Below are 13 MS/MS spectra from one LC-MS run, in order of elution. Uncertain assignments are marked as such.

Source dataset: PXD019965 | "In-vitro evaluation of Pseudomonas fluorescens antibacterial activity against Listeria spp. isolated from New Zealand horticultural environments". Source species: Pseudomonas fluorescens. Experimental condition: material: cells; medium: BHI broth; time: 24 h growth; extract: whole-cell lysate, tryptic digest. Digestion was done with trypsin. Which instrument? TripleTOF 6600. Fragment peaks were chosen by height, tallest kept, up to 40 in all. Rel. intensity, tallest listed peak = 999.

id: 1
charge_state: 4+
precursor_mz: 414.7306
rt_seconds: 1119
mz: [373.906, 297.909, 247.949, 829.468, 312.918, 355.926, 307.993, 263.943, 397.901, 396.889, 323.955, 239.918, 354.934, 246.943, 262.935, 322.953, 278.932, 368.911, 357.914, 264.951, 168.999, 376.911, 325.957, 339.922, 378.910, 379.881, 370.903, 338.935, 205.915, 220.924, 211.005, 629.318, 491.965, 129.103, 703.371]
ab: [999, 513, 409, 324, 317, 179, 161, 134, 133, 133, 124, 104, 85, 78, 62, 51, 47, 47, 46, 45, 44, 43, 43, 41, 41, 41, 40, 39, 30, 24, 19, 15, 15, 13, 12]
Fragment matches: no ion series assigned
Proposed sequence: no peptide assigned

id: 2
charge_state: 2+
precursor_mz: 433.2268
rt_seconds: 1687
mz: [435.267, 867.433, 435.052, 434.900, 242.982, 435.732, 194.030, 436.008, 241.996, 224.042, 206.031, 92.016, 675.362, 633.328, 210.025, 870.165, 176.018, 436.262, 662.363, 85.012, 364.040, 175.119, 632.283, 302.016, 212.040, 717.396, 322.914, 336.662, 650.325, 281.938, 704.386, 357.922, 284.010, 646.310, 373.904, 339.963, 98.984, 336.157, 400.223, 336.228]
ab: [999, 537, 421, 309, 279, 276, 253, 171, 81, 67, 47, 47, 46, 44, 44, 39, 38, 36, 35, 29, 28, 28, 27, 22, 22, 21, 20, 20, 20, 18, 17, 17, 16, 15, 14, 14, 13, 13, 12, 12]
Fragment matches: no ion series assigned
Proposed sequence: no reliable match

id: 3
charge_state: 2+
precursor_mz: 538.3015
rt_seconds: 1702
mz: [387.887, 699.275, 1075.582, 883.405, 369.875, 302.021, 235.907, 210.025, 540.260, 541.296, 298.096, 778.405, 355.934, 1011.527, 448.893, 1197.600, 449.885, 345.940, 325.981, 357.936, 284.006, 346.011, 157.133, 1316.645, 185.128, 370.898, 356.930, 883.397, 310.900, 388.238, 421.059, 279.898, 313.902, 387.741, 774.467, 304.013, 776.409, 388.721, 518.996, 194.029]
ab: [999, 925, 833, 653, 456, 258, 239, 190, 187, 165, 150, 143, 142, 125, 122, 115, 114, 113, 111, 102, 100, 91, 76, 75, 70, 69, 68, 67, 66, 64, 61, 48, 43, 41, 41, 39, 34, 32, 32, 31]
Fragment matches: no ion series assigned
Proposed sequence: no peptide assigned

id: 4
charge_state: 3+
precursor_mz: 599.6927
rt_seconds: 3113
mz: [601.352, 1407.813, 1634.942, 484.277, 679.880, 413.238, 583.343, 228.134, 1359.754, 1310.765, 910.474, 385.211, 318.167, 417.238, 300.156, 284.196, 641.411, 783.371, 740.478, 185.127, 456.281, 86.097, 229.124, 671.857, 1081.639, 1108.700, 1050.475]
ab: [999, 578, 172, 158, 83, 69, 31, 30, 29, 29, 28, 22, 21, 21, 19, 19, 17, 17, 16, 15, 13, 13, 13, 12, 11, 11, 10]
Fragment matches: no ion series assigned
Proposed sequence: unidentified

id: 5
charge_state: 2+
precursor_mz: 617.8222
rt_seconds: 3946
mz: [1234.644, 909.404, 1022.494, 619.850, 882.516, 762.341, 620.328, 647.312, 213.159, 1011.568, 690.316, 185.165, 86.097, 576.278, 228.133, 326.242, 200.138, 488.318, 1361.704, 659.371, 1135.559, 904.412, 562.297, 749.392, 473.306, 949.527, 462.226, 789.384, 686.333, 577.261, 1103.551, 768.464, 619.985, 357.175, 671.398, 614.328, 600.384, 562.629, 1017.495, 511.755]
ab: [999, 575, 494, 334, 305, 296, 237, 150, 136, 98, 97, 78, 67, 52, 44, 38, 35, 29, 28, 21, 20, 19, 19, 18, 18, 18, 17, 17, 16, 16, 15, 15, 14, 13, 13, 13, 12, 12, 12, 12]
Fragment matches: 1234.644 = parent; 909.404 = y8; 1022.494 = y9; 762.341 = y7; 647.312 = y6; 213.159 = b2; 185.165 = a2; 86.097 = imm L/I; 576.278 = y5; 326.242 = b3; 659.371 = b6; 1135.559 = y10; 473.306 = b4; 462.226 = y4; 511.755 = y9++
Proposed sequence: VLLFDANTGER (prob. 95%)

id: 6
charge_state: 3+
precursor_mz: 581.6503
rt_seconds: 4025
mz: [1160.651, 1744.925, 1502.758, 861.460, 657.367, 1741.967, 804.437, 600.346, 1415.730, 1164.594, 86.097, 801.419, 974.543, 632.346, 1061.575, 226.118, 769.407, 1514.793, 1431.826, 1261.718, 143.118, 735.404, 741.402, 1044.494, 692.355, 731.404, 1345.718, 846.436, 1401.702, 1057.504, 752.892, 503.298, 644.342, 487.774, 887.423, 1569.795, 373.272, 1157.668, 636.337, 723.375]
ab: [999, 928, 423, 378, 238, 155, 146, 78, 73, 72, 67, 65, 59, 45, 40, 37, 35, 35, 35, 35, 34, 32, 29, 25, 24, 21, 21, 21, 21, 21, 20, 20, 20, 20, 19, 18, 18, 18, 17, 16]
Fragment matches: no ion series assigned
Proposed sequence: unknown

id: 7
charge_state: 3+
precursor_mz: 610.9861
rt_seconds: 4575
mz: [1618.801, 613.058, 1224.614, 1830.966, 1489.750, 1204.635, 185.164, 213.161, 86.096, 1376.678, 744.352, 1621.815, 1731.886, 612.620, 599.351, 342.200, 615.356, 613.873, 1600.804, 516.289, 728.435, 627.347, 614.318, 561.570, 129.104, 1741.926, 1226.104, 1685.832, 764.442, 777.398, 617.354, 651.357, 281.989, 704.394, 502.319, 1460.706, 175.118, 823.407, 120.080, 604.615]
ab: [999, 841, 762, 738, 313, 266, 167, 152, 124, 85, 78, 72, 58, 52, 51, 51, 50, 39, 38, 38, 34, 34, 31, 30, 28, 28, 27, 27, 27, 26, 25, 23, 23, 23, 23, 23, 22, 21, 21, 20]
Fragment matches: 1618.801 = y14; 1489.750 = y13; 1204.635 = y10; 185.164 = a2; 213.161 = b2; 86.096 = imm L/I; 1376.678 = y12; 1731.886 = y15; 342.200 = b3; 1600.804 = y14-H2O; 627.347 = b6; 651.357 = y5; 175.118 = y1; 823.407 = y7; 120.080 = imm F
Proposed sequence: VIEIGDPQRGDVMVFR (prob. 80%)

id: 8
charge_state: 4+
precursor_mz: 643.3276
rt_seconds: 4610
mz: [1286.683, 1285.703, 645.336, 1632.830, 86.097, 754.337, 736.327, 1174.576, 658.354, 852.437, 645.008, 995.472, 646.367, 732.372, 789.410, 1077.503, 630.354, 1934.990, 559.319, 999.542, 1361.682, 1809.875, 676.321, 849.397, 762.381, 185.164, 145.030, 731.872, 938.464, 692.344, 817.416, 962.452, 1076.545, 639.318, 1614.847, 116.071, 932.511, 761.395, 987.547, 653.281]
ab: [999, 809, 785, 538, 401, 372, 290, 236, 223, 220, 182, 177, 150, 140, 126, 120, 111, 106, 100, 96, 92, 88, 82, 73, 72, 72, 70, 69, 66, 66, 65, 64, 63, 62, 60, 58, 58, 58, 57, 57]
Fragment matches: 1632.830 = y17; 86.097 = imm L/I; 754.337 = b7; 736.327 = b7-H2O; 852.437 = y18++; 995.472 = b10; 630.354 = y7; 559.319 = y6; 1361.682 = y14; 1809.875 = b18; 849.397 = b8-H2O; 731.872 = y15++; 938.464 = b9; 962.452 = b19-NH3++; 1614.847 = y17-H2O; 761.395 = y8; 653.281 = b6
Proposed sequence: HVTDEATLAGLTDSAKAQMAAAAQAK (prob. 85%)

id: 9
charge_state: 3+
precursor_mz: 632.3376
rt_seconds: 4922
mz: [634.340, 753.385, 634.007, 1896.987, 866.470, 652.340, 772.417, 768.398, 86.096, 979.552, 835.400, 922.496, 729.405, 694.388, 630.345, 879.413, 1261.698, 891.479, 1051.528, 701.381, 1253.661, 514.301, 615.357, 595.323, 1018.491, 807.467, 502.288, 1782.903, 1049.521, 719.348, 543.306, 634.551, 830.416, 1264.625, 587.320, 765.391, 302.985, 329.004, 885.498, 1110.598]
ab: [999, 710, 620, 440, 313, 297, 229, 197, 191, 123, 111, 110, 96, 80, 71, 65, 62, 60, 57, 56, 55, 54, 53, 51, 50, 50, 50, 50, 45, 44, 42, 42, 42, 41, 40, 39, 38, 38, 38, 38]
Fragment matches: 86.096 = imm L/I; 879.413 = y7; 891.479 = y16++; 502.288 = y4; 1049.521 = y9; 1264.625 = y11; 885.498 = b9-H2O
Proposed sequence: IPGILHSQGLDDFVVER (prob. 55%)

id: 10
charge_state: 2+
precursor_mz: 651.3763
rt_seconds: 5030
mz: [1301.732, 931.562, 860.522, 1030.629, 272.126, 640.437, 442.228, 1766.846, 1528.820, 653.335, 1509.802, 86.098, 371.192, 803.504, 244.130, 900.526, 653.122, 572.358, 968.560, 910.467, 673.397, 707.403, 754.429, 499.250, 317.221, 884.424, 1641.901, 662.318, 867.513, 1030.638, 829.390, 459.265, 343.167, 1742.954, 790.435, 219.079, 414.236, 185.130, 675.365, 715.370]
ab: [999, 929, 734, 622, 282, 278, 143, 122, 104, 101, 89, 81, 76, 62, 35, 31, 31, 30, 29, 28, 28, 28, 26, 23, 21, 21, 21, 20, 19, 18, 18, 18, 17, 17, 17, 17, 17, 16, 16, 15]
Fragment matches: no ion series assigned
Proposed sequence: none found

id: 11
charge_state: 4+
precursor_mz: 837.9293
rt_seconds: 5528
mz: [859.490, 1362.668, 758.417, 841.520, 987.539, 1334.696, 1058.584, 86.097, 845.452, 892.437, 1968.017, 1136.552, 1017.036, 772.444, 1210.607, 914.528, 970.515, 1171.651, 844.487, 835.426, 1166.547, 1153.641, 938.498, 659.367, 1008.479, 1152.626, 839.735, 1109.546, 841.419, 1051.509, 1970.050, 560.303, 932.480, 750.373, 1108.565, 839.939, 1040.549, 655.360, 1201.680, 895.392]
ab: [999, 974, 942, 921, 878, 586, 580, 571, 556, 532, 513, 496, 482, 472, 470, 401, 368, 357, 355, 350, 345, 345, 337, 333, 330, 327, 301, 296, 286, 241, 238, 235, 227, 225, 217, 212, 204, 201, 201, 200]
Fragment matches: no ion series assigned
Proposed sequence: unknown

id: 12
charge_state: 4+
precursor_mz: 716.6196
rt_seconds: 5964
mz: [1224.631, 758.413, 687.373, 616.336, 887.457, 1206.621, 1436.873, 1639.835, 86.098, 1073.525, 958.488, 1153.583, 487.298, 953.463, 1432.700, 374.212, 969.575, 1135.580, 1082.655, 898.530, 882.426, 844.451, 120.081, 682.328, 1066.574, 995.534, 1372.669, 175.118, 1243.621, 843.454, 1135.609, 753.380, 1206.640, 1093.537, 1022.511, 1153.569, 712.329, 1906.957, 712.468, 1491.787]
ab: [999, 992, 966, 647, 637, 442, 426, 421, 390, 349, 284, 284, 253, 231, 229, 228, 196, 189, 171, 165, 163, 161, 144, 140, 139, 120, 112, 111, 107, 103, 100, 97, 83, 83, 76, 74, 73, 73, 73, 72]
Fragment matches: no ion series assigned
Proposed sequence: unknown

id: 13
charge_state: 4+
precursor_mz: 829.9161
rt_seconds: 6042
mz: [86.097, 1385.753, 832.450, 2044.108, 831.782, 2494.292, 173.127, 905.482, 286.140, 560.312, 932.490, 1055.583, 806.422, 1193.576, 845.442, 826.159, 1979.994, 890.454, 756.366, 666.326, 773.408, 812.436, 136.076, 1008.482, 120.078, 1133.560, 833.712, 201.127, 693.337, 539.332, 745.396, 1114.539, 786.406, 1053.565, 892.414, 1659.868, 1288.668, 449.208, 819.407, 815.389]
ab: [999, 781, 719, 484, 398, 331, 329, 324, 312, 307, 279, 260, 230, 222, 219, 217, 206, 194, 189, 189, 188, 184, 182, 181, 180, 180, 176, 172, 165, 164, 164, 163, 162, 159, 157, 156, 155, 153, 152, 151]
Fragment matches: no ion series assigned
Proposed sequence: no reliable match